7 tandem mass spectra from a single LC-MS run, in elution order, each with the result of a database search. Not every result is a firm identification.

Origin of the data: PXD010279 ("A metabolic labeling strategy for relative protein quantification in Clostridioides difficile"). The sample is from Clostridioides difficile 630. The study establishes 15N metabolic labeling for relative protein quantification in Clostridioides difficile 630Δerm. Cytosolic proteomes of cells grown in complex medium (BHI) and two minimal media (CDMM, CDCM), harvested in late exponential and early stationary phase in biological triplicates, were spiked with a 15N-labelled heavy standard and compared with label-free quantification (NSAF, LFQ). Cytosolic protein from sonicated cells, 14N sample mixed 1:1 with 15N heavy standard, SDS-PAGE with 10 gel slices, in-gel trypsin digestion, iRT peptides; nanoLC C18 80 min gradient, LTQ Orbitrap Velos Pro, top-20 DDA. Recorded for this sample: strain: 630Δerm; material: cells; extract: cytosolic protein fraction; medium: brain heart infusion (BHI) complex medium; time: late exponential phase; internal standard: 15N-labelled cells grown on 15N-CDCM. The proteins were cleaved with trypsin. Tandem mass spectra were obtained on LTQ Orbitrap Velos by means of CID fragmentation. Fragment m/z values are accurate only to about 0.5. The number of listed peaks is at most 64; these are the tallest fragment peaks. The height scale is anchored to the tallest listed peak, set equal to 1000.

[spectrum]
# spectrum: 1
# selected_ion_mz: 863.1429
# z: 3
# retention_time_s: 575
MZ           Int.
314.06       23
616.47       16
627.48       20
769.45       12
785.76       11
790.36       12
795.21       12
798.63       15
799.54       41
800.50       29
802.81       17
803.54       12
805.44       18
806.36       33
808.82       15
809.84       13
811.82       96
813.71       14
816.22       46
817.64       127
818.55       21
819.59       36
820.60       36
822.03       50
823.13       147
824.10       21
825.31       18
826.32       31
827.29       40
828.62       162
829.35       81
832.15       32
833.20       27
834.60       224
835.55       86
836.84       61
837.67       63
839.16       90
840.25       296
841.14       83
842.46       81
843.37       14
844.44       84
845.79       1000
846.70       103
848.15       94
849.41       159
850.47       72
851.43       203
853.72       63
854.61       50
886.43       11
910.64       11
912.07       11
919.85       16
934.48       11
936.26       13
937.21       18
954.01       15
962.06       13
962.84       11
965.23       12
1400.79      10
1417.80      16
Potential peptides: not identified

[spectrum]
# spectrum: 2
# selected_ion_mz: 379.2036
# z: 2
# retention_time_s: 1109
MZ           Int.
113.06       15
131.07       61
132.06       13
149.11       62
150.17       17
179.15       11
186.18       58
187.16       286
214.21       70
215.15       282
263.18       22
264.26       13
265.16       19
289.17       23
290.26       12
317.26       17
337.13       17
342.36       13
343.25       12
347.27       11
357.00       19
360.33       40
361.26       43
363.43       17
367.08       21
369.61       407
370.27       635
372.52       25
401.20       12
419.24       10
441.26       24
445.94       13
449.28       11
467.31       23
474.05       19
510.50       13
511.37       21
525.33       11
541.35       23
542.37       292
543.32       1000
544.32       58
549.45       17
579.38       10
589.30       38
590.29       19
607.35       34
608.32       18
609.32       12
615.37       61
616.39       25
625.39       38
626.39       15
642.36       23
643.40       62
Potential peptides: unassigned

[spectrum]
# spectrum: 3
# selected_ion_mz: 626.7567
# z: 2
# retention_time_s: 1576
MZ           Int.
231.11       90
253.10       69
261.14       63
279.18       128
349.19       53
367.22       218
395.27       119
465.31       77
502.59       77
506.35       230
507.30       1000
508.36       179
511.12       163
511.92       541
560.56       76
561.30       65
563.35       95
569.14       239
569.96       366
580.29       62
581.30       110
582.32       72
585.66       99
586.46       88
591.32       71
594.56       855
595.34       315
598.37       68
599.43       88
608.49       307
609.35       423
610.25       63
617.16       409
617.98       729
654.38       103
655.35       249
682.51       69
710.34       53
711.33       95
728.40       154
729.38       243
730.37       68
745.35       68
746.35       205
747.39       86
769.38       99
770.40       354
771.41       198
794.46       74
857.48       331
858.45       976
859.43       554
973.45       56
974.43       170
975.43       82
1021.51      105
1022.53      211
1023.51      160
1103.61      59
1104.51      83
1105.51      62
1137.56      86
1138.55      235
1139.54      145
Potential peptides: not identified

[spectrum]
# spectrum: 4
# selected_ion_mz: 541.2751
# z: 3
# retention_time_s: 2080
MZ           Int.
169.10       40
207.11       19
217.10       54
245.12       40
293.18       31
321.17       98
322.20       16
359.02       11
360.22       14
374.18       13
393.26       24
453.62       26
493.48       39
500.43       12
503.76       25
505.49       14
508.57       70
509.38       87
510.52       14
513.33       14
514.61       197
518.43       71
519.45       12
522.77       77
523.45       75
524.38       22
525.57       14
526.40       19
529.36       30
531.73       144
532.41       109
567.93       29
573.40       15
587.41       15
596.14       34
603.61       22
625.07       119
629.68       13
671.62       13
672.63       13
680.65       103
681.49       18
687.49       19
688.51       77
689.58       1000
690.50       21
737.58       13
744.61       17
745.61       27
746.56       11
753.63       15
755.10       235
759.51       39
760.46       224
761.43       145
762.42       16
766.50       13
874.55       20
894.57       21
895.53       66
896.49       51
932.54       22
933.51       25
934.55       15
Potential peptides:
1. LMENVETSELKSNK 0.95
Modifications: none | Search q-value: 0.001 | Residues whose order the peaks leave open: E6-K14
Fragment assignments: 217.10 = a2, 245.12 = b2, 509.38 = y9-H2O++, 518.43 = y9++, 567.93 = y10++, 625.07 = y11++, 689.58 = y12++, 755.10 = y13++

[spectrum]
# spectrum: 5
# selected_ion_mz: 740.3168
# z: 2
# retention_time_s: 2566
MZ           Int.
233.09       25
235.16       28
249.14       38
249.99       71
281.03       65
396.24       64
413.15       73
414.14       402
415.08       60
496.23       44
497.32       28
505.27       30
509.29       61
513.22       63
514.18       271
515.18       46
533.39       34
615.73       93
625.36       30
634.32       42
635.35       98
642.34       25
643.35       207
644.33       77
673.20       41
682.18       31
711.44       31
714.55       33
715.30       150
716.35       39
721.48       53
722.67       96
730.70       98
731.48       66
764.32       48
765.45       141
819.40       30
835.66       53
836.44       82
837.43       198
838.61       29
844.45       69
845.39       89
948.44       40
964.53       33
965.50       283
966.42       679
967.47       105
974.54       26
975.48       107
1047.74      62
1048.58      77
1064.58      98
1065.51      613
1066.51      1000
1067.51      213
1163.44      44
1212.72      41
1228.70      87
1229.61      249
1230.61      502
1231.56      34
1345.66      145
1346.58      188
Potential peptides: unidentified

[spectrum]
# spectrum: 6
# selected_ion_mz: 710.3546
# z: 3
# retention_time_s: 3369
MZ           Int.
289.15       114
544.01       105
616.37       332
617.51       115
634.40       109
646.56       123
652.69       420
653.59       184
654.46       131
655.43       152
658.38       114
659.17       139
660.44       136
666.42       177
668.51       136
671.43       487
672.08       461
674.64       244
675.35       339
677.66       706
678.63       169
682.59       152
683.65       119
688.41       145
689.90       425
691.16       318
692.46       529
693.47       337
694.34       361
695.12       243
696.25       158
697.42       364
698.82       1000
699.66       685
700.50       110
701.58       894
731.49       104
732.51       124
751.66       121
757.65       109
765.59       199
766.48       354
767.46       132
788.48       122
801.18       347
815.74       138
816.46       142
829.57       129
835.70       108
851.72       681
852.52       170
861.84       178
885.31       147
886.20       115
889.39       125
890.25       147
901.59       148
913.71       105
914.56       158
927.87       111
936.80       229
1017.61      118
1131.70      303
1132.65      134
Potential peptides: not identified

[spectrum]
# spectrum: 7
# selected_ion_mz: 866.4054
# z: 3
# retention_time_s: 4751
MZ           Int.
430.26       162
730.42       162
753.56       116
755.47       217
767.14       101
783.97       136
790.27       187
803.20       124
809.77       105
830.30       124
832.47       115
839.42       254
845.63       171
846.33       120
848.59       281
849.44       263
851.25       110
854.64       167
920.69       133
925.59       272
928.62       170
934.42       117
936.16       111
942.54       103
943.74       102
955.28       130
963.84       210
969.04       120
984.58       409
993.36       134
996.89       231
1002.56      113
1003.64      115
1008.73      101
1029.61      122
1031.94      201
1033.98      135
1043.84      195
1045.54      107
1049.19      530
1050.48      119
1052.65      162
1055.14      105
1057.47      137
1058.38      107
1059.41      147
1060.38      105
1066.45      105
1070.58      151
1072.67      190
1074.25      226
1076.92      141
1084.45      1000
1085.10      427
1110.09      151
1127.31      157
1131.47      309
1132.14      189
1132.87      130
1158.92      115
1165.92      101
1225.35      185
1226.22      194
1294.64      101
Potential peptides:
1. MDMMYMPDALQSIVDLIEAPADK 0.65
Fragment assignments: 430.26 = y4, 803.20 = b6, 839.42 = y8-NH3, 963.84 = y18++, 984.58 = b17++, 1049.19 = b18++, 1070.58 = y10, 1084.45 = b19++, 1226.22 = b22++